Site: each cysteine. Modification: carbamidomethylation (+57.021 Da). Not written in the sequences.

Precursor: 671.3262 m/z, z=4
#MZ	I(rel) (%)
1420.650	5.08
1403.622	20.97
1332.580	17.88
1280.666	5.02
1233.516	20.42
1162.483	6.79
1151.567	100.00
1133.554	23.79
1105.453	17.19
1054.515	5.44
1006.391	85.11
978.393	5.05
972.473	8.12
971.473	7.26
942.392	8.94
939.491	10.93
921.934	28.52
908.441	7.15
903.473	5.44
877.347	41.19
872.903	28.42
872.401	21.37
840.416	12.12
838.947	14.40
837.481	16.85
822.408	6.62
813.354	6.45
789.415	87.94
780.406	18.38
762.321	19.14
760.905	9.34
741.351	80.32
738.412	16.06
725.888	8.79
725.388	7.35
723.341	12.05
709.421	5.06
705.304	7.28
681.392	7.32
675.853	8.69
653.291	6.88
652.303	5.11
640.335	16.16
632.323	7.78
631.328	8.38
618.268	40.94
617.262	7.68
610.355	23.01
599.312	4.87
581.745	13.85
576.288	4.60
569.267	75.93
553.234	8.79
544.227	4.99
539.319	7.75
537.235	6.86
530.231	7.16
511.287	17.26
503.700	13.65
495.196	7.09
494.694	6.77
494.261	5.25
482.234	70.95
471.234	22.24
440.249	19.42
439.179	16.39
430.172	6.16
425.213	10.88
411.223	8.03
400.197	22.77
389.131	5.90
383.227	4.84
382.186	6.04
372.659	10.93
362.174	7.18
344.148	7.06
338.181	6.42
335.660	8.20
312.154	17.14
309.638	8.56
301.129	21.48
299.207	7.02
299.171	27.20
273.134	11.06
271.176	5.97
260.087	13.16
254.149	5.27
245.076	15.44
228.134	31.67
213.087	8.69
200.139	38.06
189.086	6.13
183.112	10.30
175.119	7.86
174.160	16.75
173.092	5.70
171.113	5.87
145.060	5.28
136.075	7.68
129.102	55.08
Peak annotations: y1 at 175.119, y2 at 338.181, y3 at 425.213, y4 at 482.234, y5 at 569.267, y6++ at 335.660, y7 at 741.351, y8 at 840.416, y9 at 939.491, y10 at 1054.515, y11 at 1151.567, y11++ at 576.288, y12++ at 640.335, y13++ at 675.853, y14++ at 725.388, y15++ at 760.905, y16++ at 789.415, y17++ at 838.947, y18++ at 903.473, b2 at 301.129, b3 at 400.197, b4 at 471.234, b5 at 618.268, b5++ at 309.638, b6 at 705.304, b7 at 762.321, b8 at 877.347, b8++ at 439.179, b9 at 1006.391, b9++ at 503.700, b10 at 1105.453, b10++ at 553.234, b11 at 1162.483, b11++ at 581.745, b12 at 1233.516, b12++ at 617.262, b13 at 1332.580, b14 at 1403.622, b17++ at 872.401, b18++ at 921.934, b19++ at 971.473, y6-H2O at 652.303, y6-NH3 at 653.291, y7-H2O at 723.341, y7-H2O++ at 362.174, y8-H2O at 822.408, y11-H2O at 1133.554, y12-H2O++ at 631.328, y16-H2O++ at 780.406, b3-H2O at 382.186, b6-H2O++ at 344.148, b7-H2O++ at 372.659, b8-CH4SO at 813.354, b8-H2O++ at 430.172, b9-CH4SO at 942.392, b9-H2O++ at 494.694, b10-H2O++ at 544.227, a2 at 273.134, a9 at 978.393, int. SG at 145.060, int. VA at 171.113, int. AT at 173.092, int. TS at 189.086, int. AK at 200.139, int. PD at 213.087, int. VGA at 228.134, int. DE at 245.076, int. SGD at 260.087, int. GAVA at 299.171, int. VAK at 299.207, int. PDV at 312.154, int. SGDE at 389.131, int. PDVV at 411.223, int. KPDV at 440.249, immonium Y at 136.075, b9-H2O++ iso1 at 495.196, y14++ iso1 at 725.888, b17++ iso1 at 872.903
Top hit: HYVAM[+15.9949]SGDEVGAVAKPDVVATSGSYR
Conf.: 0.99
Also possible: none in contention
PTMs: oxidation on M5; Formula: C115H180N32O40S; Theoretical neutral mass: 2681.2755 Da; Error: +0.1 ppm; Explained intensity: 85%; Cleavages seen: 24 of 25; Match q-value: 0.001; Termini: one end was not made by the enzyme

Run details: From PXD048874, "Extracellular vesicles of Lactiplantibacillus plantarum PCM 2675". Sample conditions: organism: Lactiplantibacillus plantarum; strain: PCM 2675; material: extracellular vesicles; medium: MRS agar. The proteins had been digested by trypsin. Acquired on Q Exactive HF.